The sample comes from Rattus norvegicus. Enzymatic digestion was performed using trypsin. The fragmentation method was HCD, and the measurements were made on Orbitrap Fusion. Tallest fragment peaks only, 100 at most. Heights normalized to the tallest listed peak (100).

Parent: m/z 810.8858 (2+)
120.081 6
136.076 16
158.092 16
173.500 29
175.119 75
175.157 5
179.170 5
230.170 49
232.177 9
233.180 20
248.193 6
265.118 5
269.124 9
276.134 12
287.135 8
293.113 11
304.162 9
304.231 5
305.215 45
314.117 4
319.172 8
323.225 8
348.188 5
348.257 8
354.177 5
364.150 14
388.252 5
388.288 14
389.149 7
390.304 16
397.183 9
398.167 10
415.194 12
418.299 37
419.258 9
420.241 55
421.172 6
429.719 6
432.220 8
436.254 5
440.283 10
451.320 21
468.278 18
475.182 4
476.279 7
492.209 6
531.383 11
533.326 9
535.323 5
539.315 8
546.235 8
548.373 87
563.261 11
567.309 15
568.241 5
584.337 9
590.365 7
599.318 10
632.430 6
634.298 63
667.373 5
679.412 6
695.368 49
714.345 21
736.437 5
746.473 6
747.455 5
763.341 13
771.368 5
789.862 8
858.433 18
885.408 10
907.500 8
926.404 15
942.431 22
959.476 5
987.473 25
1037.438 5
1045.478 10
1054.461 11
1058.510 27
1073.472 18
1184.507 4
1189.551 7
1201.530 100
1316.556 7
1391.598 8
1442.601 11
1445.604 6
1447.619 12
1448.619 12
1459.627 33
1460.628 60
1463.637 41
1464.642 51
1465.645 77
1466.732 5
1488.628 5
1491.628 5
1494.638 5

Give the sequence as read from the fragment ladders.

Neutral mass 1619.757 Da (precursor m/z 810.8858, 2+).

y series from the C-terminal end, starting value H2O + H+ (19.018):
y1 175.119: +156.101 = R
y2 304.162: +129.043 = E
y3 432.220: +128.058 = Q
y4 563.261: +131.041 = M
y5 634.298: +71.037 = A
y6 763.341: +129.043 = E
y7 926.404: +163.063 = Y
y8 1054.461: +128.057 = Q
y9 1201.530: +147.069 = F
From the final y ion to the full peptide (MH+): 419.23 = D with the terminal +304.21

Starting from a proton (1.007), the b series reads from the N-terminus:
b1 420.241: +419.234 = D with the terminal +304.21
b2 567.309: +147.068 = F
b3 695.368: +128.059 = Q
b4 858.433: +163.065 = Y
b5 987.473: +129.040 = E
b6 1058.510: +71.037 = A
b7 1189.551: +131.041 = M
Gap between the last b ion and the whole peptide (MH+, less water): 413.20 = residues not identified by this step

Sequence matched: (tmtpro)-DFQYEAMQER (theoretical mass 1619.757 Da).

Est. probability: 99%
Fragment ions: 120.08: imm F, 136.08: imm Y, 158.09: y1-NH3, 175.12: y1, 287.14: y2-NH3, 304.16: y2, 305.22: tag ion, 364.15: internal-YEA, 389.15: internal-MQE, 415.19: y3-NH3, 420.24: b1, 421.17: internal-QYE, 432.22: y3, 492.21: internal-QYEA, 539.32: a2, 546.24: y4-NH3, 563.26: y4, 567.31: b2, 568.24: internal-FQYE, 634.30: y5, 667.37: a3, 695.37: b3, 763.34: y6, 858.43: b4, 926.40: y7, 959.48: a5, 987.47: b5, 1037.44: y8-NH3, 1054.46: y8, 1058.51: b6, 1184.51: y9-NH3, 1189.55: b7, 1201.53: y9